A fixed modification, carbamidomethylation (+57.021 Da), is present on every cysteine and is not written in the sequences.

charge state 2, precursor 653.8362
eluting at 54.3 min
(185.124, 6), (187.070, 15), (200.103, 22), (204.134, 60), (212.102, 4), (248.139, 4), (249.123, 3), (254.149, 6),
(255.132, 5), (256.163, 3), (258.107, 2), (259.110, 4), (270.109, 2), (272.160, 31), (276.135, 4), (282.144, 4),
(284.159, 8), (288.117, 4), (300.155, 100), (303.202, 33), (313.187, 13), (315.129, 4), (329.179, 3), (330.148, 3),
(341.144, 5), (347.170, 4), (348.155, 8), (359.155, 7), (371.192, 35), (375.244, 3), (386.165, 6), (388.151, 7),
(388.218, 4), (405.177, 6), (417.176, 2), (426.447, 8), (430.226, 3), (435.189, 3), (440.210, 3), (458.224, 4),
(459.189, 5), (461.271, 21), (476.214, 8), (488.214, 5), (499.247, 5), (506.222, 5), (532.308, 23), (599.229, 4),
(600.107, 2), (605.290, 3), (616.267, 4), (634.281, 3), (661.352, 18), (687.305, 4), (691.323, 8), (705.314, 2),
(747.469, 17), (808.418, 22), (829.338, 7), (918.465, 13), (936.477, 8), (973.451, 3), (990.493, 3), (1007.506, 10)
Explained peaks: b3 300.155 | y2 204.134 | b4 371.192 | y3 303.202 | a3 272.160 | y6 532.308 | int AQ 200.103 | y8 808.418 | y5 461.271 | y7 661.352 | b2 187.070 | int IAQ 313.187 | y9-18 918.465 | y10 1007.506 | y9 936.477 | int FEA 348.155 | int AQFE 476.214 | int EASA 359.155 | int QFE 405.177 | b5 499.247 | int AQF 347.170 | int QF-28 248.139 | int QF 276.135 | b3-18 282.144 | int EAS 288.117 | int ASAV 329.179 | int FEAS 435.189 | int AIA 256.163 | y10-17 990.493 | int EAS-18 270.109
Possible identities: {"DAIAQFEASAVGK": "near certain"}
Theoretical neutral mass: 1305.6565 Da
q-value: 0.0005
Neutral mass: 1305.658 Da
Residues the ladder does not order: D1-A2, S9-A10, G12-K13

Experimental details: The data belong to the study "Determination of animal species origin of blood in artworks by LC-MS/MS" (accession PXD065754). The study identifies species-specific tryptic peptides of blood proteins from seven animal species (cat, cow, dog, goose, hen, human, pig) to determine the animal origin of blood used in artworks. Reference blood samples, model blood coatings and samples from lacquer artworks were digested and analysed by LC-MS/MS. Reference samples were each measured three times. Conditions of this sample: extract: tryptic peptide digest. Digestion protease: trypsin. Instrument = timsTOF HT.